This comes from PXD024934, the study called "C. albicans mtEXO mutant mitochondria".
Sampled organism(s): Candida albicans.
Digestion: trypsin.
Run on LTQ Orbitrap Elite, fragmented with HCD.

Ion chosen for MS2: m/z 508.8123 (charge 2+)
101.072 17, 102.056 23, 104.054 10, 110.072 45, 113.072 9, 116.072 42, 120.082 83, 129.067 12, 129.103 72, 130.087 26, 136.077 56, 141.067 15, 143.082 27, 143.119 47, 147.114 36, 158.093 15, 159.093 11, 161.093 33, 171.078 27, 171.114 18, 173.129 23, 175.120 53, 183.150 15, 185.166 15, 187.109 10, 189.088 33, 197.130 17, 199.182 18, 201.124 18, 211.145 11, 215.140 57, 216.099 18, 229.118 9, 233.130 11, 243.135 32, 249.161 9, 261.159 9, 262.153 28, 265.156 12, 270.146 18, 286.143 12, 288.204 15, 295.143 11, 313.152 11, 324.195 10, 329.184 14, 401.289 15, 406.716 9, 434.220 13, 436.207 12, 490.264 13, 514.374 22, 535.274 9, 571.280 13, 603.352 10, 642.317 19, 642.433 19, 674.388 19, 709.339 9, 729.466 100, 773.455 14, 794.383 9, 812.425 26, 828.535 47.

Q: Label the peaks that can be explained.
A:
mz,ion
175.12,y1
288.20,y2
401.29,y3
514.37,y4
642.43,y5
729.47,y6
828.54,y7
189.09,b2
158.09,y1-NH3
171.08,b2-H2O
270.15,b3-H2O
161.09,a2
329.18,internal SQL
101.07,imm Q

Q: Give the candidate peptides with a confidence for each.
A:
#1 STVSQLLLR - almost certain

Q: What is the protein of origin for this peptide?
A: ATP-dependent permease MDL1 (MDL1, P97998), residues 482 to 490 (shared; other genes: 2).